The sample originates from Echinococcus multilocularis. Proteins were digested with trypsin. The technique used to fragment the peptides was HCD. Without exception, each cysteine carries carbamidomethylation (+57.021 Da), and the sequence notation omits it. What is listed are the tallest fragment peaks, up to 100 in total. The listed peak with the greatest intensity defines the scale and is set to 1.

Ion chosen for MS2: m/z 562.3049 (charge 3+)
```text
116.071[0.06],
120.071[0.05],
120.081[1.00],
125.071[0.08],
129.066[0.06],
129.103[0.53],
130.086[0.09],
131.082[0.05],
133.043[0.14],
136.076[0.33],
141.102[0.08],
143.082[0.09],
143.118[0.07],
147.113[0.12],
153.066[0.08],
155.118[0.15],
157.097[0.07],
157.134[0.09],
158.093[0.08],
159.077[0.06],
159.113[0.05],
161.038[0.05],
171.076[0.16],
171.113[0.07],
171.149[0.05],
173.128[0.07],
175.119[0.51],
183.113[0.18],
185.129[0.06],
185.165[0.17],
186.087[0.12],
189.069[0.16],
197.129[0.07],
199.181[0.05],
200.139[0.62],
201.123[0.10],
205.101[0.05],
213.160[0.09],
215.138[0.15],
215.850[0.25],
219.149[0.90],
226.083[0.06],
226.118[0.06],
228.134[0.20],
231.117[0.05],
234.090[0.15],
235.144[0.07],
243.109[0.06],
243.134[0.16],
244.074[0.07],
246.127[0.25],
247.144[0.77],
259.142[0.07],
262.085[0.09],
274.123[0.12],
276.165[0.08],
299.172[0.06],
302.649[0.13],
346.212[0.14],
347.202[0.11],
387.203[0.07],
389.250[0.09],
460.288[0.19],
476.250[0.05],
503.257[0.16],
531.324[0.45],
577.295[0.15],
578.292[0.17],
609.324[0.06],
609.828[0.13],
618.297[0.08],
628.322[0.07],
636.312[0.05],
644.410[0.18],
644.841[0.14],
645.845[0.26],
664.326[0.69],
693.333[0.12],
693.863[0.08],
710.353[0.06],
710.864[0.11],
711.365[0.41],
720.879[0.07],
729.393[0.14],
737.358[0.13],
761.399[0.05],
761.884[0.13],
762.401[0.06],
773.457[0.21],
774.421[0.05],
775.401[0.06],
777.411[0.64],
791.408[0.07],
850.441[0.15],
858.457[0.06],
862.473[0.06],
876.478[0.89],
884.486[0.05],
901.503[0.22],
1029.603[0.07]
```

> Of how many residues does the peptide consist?
Peptide length = 15 residues.

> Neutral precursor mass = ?
It comes to 1683.893 Da, via (m/z − 1.00728) × 3.

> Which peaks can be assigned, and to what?
| m/z | ion |
|---|---|
| 175.119 | y1 |
| 276.165 | y2 |
| 389.250 | y3 |
| 460.288 | y4 |
| 531.324 | y5 |
| 644.410 | y6 |
| 773.457 | y7 |
| 901.503 | y8 |
| 1029.603 | y9 |
| 693.863 | y12(2+) |
| 729.393 | y13(2+) |
| 228.134 | b2 |
| 299.172 | b3 |
| 158.093 | y1-NH3 |
| 259.142 | y2-NH3 |
| 884.486 | y8-NH3 |
| 720.879 | y13-NH3(2+) |
| 777.411 | y14-NH3(2+) |
| 200.139 | a2 |

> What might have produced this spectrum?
{"NLANQDKQEIAALTR": "99%"}